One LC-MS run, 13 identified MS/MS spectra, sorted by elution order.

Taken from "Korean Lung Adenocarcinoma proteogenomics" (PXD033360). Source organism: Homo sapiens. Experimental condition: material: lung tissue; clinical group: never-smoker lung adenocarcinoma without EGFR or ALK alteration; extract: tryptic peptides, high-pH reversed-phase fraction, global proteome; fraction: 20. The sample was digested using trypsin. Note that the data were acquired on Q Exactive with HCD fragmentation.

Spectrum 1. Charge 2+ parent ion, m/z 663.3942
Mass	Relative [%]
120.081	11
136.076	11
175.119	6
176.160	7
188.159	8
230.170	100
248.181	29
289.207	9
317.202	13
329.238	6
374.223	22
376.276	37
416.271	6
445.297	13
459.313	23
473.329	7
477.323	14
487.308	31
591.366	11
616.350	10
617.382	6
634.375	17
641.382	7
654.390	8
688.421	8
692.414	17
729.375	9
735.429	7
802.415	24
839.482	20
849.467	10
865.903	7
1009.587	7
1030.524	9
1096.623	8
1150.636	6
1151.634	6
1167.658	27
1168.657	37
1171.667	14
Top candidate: (tmt)-SGIFTNTK(tmt)
Chance of being right: 99%
Source protein: Fibrinogen alpha chain (FGA, P02671) | Residues: 551-558 | Protein's organism: Homo sapiens | Stretches of unproven order: none
Peak labels: imm. F 120.081, whole tag 230.170, a1 289.207, b1 317.202, b2 374.223, y1 376.276, a3 459.313, y2 477.323, b3 487.308, y3 591.366, b4 634.375, p-H2O²⁺ 654.390, y4 692.414, b5 735.429, y5 839.482, b6 849.467, y7 1009.587

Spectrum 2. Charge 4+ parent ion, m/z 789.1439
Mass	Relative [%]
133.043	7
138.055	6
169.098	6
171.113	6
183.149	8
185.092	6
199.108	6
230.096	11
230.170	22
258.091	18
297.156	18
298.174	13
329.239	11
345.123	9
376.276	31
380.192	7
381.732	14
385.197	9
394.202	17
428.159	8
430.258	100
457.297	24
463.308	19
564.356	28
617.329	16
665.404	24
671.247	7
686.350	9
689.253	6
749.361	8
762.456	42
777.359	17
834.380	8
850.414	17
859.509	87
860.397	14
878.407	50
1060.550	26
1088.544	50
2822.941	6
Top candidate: (tmt)-VQC(cam)C(cam)TPLPC(cam)STSSSPAQTTPPTTSK(tmt) at M+2
Chance of being right: 98%
Source protein: Mucin-5AC (MUC5AC, P98088) | Residues: 1473-1497 | Protein's organism: Homo sapiens | Stretches of unproven order: P6-L7, P8-T19
Peak labels: imm. C(cam) 133.043, int. PA 169.098, int. TP-CO 171.113, int. SP 185.092, int. TP 199.108, int. PC(cam)-CO 230.096, whole tag 230.170, int. PC(cam) 258.091, int. PAQ 297.156, b1 329.239, int. PC(cam)S 345.123, y1 376.276, y5²⁺ 381.732, y6²⁺ 430.258, b2 457.297, y2 463.308, y3 564.356, b3 617.329, y4 665.404, a4 749.361, y5 762.456, b4 777.359, a5 850.414, y6 859.509, b5-H2O 860.397, b5 878.407, a7 1060.550, b7 1088.544

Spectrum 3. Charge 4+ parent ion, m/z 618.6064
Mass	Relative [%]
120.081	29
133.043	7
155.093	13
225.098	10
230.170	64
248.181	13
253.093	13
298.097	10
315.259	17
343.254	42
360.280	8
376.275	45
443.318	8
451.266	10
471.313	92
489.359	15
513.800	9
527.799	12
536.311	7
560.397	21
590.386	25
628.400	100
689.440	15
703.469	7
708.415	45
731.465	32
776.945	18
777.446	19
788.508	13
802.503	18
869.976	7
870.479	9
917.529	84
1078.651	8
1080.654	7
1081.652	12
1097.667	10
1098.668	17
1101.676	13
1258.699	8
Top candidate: (tmt)-LQFIADHC(cam)PTLRVEALK(tmt) at M+2
Chance of being right: 99%
Source protein: COP9 signalosome complex subunit 1 (GPS1, Q13098) | Residues: 60-76 | Protein's organism: Homo sapiens | Stretches of unproven order: F3-I4, P9-R12
Peak labels: imm. F 120.081, imm. C(cam) 133.043, int. DH-CO 225.098, whole tag 230.170, int. DH 253.093, int. HC(cam) 298.097, a1 315.259, b1 343.254, y1 376.275, a2 443.318, b2 471.313, y2 489.359, b7²⁺ 527.799, y3 560.397, a3 590.386, y9²⁺ 628.400, y4 689.440, a4 703.469, y10²⁺ 708.415, b4 731.465, y11²⁺ 776.945, y11²⁺ 13C 777.446, y5 788.508, b5 802.503, y13²⁺ 869.976, y13²⁺ 13C 870.479, b6 917.529

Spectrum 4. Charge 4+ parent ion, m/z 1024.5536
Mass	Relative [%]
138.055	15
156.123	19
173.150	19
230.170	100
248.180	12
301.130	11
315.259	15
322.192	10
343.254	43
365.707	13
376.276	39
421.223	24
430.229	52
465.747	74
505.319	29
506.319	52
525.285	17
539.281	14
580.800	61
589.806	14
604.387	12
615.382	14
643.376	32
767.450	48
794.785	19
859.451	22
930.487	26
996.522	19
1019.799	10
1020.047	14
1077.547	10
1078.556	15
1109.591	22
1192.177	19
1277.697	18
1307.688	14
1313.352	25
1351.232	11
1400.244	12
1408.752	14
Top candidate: (tmt)-LYHSEAFTVNFGDTEEAK(tmt)K(tmt)QINDYVEK(tmt) at M+3
Chance of being right: 90%
Alternatives: (tmt)-LYHSEAFTVN(deam)FGDTEEAK(tmt)K(tmt)QINDYVEK(tmt) at M+2 - 5%
The 1 Da shift has two readings: isotope or deamidation.
Source protein: Alpha-1-antitrypsin (SERPINA1, P01009) | Residues: 161-187 | Protein's organism: Homo sapiens | Stretches of unproven order: V9-N10, F11-D13, T14-I21, N22-D23
Peak labels for the first candidate: whole tag 230.170, int. YH 301.130, a1 315.259, b3²⁺ 322.192, b1 343.254, b4²⁺ 365.707, y1 376.276, b5-H2O²⁺ 421.223, b5²⁺ 430.229, b6²⁺ 465.747, y2 505.319, b2 506.319, b7²⁺ 539.281, b8-H2O²⁺ 580.800, b8²⁺ 589.806, y3 604.387, a3 615.382, b3 643.376, y4 767.450, y14³⁺ 794.785, b5 859.451, b6 930.487, y6 996.522, b7 1077.547, b7 13C 1078.556, y17²⁺ 1351.232

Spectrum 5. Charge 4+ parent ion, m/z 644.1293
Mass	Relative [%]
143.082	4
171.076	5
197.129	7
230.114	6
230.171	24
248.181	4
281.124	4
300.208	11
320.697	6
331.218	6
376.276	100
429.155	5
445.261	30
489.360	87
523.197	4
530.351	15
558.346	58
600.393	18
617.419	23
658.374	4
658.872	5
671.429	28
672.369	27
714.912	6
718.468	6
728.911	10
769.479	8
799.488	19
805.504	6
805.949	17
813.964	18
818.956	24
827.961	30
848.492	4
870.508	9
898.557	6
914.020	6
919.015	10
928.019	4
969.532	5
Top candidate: (tmt)-TNLLQVC(cam)ERIPTISTQLK(tmt) at M+1
Chance of being right: 99%
Source protein: Vinculin (VCL, P18206) | Residues: 1047-1064 | Protein's organism: Homo sapiens | Stretches of unproven order: C7-R9, P11-T12
Peak labels: int. TQ 230.114, whole tag 230.171, b1 331.218, y1 376.276, b2 445.261, y2 489.360, a3 530.351, b3 558.346, y3-NH3 600.393, y3 617.419, b4 671.429, b9²⁺ 672.369, y4 718.468, b10²⁺ 728.911, b5 799.488, y5 805.504, b12-H2O²⁺ 818.956, b12²⁺ 827.961, b6 898.557, b14-H2O²⁺ 919.015, b14²⁺ 928.019, b15-H2O²⁺ 969.532

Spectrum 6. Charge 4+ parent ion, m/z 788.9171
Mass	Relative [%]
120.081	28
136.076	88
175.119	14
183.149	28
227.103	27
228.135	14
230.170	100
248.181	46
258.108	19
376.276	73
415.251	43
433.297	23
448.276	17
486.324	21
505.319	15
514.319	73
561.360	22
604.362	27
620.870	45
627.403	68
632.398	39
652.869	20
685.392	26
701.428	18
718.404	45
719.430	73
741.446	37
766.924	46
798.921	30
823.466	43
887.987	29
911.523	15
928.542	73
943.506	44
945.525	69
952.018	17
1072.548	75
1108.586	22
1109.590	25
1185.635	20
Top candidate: (tmt)-GQVLNSDELQELYEGLRLNNM(ox)NK(tmt) at M+1
Chance of being right: 90%
Source protein: Pyridoxal kinase (PDXK, O00764) | Residues: 54-76 | Protein's organism: Homo sapiens | Stretches of unproven order: G1-Q2, S6-D7, Q10-L12, Y13-E14, G15-N22
Peak labels: imm. Y 136.076, whole tag 230.170, y1 376.276, b2 415.251, a3 486.324, b3 514.319, y9-CH4SO²⁺ 620.870, b4 627.403, y9²⁺ 652.869, b5 741.446, y11-CH4SO²⁺ 766.924, y11²⁺ 798.921, b7 943.506, b8 1072.548, b9 1185.635

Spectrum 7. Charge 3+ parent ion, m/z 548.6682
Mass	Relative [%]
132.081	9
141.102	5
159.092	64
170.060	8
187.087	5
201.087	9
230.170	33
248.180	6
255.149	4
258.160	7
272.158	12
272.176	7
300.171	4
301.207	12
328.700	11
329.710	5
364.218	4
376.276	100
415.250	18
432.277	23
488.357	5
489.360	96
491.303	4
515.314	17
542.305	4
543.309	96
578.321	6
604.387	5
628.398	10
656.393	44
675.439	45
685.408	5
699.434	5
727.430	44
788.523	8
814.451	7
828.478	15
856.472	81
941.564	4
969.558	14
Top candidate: (tmt)-ANQLAELWLK(tmt)
Chance of being right: 99%
Source protein: Myoferlin (MYOF, Q9NZM1) | Residues: 684-693 | Protein's organism: Homo sapiens | Stretches of unproven order: none
Peak labels: imm. W 159.092, int. AE 201.087, whole tag 230.170, int. LW-CO 272.176, int. LW 300.171, b1 301.207, y3-NH3²⁺ 329.710, y1 376.276, b2 415.250, y2 489.360, a3 515.314, b3 543.309, a4 628.398, b4 656.393, y3 675.439, a5 699.434, b5 727.430, y4 788.523, a6 828.478, b6 856.472, a7 941.564, b7 969.558

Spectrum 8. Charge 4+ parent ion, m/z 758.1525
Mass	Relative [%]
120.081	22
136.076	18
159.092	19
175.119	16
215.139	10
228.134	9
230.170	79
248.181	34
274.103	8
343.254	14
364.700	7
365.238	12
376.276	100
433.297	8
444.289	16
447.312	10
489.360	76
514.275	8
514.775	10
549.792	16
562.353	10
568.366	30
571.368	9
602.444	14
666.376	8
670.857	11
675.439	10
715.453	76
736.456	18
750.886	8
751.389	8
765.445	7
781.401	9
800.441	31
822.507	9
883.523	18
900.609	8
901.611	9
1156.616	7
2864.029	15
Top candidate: (tmt)-YPTHIEGALEYGITSDDIFWLK(tmt) at M+3
Chance of being right: 90%
Source protein: Thioredoxin reductase 2, mitochondrial (TXNRD2, Q9NNW7) | Residues: 194-215 | Protein's organism: Homo sapiens | Stretches of unproven order: Y1-H4, I5-G7, L9-E10, Y11-I18
Peak labels: imm. F 120.081, imm. Y 136.076, imm. W 159.092, whole tag 230.170, b4²⁺ 364.700, a1 365.238, y1 376.276, y2 489.360, b7²⁺ 514.275, b7²⁺ 13C 514.775, b8²⁺ 549.792, b10²⁺ 670.857, y3 675.439, y4 822.507

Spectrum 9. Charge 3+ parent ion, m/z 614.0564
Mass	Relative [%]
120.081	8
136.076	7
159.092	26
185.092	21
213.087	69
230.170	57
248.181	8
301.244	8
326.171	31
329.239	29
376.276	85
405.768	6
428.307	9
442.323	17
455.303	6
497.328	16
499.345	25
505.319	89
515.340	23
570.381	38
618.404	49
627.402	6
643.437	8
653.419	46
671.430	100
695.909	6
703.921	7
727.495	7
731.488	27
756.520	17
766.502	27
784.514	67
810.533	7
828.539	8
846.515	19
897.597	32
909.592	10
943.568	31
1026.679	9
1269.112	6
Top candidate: (tmt)-VLGATLLPDLIQ(deam)K(tmt)
Chance of being right: 99%
Source protein: Puromycin-sensitive aminopeptidase (NPEPPS, P55786) | Residues: 782-794 | Protein's organism: Homo sapiens | Stretches of unproven order: none
Peak labels: int. PD-CO 185.092, int. PD 213.087, whole tag 230.170, a1 301.244, int. LPD 326.171, b1 329.239, y1 376.276, b2 442.323, b3 499.345, y2 505.319, b4 570.381, y3 618.404, a5 643.437, b5-H2O 653.419, b5 671.430, y4 731.488, a6 756.520, b6-H2O 766.502, b6 784.514, y5 846.515, b7 897.597, y6 943.568

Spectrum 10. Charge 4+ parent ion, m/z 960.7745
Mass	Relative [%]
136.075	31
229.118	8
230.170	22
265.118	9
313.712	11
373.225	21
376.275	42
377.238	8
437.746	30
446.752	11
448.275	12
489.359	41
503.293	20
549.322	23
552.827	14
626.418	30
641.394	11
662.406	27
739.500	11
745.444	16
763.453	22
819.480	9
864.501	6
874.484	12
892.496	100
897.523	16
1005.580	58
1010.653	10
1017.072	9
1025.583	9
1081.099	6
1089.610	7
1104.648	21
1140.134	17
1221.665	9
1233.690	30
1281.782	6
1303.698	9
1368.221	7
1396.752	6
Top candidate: (tmt)-FATLTELVEYYTQQQGVLQDRDGTIIHLK(tmt) at M+2
Chance of being right: 99%
Source protein: Tyrosine-protein phosphatase non-receptor type 6 (PTPN6, P29350) | Residues: 69-97 | Protein's organism: Homo sapiens | Stretches of unproven order: G16-V17, L18-D20, R21-D22, G23-I25
Peak labels: imm. Y 136.075, int. VE 229.118, whole tag 230.170, int. YT 265.118, y3²⁺ 313.712, y1 376.275, b1 377.238, b2 448.275, y2 489.359, b3 549.322, y3 626.418, y9²⁺ 641.394, b4 662.406, y4 739.500, b5-H2O 745.444, b5 763.453, y12²⁺ 819.480, a6 864.501, b6-H2O 874.484, b6 892.496, y14²⁺ 897.523, b7 1005.580, y7 1010.653, y16-NH3²⁺ 1017.072, y16²⁺ 1025.583, y17-NH3²⁺ 1081.099, y17²⁺ 1089.610, b8 1104.648, y18²⁺ 1140.134, y19²⁺ 1221.665, b9 1233.690, y9 1281.782, b10 1396.752

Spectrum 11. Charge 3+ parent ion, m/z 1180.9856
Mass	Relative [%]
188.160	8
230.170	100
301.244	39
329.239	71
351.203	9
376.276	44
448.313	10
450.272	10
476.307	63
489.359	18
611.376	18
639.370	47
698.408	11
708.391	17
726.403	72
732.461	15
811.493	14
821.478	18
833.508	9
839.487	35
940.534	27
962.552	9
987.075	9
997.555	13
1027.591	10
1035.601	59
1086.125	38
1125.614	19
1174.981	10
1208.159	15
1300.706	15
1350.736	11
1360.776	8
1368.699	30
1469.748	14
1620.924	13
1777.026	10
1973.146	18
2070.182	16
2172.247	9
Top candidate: (tmt)-VFYSITGQGADTPPVGVFIIERETGWLK(tmt) at M+2
Chance of being right: 99%
Source protein: Cadherin-1 (CDH1, P12830) | Residues: 188-215 | Protein's organism: Homo sapiens | Stretches of unproven order: G9-D11, P14-V15, G16-V17, F18-I19, I20-R22, G25-W26
Peak labels: whole tag 230.170, a1 301.244, b1 329.239, int. PPVG 351.203, y1 376.276, a2 448.313, int. PPVGV 450.272, b2 476.307, y2 489.359, a3 611.376, b3 639.370, a4 698.408, b4-H2O 708.391, b4 726.403, y4 732.461, a5 811.493, b5-H2O 821.478, y5 833.508, b5 839.487, b6 940.534, y6 962.552, y15²⁺ 987.075, b7 997.555, y16²⁺ 1035.601, y17²⁺ 1086.125, b8 1125.614, y23²⁺ 1350.736, y9 1360.776, b11 1368.699, b12 1469.748, y11 1620.924, y13 1777.026, y15 1973.146, y16 2070.182

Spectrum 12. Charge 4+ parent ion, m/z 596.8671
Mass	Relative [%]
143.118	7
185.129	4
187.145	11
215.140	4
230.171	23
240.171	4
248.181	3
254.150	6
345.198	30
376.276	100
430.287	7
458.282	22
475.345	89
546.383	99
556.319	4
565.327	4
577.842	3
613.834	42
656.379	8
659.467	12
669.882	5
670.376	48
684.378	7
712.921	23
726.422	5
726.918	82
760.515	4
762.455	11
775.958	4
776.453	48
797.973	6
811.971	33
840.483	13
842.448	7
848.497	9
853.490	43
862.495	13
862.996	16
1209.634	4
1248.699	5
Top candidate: (tmt)-DLPESALRDLIVATIAVK(tmt) at M+2
Chance of being right: 99%
Source protein: Bifunctional purine biosynthesis protein ATIC (ATIC, P31939) | Residues: 409-426 | Protein's organism: Homo sapiens | Stretches of unproven order: P3-E4, S5-A6, L7-R8
Peak labels: int. AL 185.129, int. TI-CO 187.145, int. TI 215.140, whole tag 230.171, b1 345.198, y1 376.276, a2 430.287, b2 458.282, y2 475.345, y3 546.383, b8²⁺ 556.319, b9²⁺ 613.834, a4 656.379, y4 659.467, b10²⁺ 670.376, b4 684.378, b11²⁺ 726.918, y5 760.515, b12²⁺ 776.453, b13²⁺ 811.971, b6 842.448, b14-H2O²⁺ 853.490, b14²⁺ 862.495, b14²⁺ 13C 862.996, b9-NH3 1209.634

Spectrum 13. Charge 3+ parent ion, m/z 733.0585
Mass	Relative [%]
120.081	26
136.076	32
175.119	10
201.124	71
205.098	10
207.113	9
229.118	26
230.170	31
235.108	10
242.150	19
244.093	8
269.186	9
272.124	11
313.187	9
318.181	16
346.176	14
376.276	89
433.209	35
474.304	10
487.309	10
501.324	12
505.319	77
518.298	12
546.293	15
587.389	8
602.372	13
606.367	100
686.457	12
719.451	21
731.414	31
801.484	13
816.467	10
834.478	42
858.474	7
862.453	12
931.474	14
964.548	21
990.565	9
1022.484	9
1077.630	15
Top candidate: DIFGLLQAYADGVDLTEK(tmt)
Chance of being right: 99%
Source protein: Arf-GAP with SH3 domain, ANK repeat and PH domain-containing protein 2 (ASAP2, O43150) | Residues: 558-575 | Protein's organism: Homo sapiens | Stretches of unproven order: D1-I2, F3-G4, L6-A8, Y9-D11, G12-V13
Peak labels: imm. F 120.081, imm. Y 136.076, a2 201.124, int. FG 205.098, int. AY-CO 207.113, b2 229.118, whole tag 230.170, int. AY 235.108, int. LQ 242.150, int. ADG 244.093, int. DGV 272.124, int. LQA 313.187, int. IFG 318.181, y1 376.276, b4 433.209, y2-H2O 487.309, y2 505.319, a5 518.298, b5 546.293, y3 606.367, y4 719.451, y5-H2O 816.467, y5 834.478, b8 858.474, y7 990.565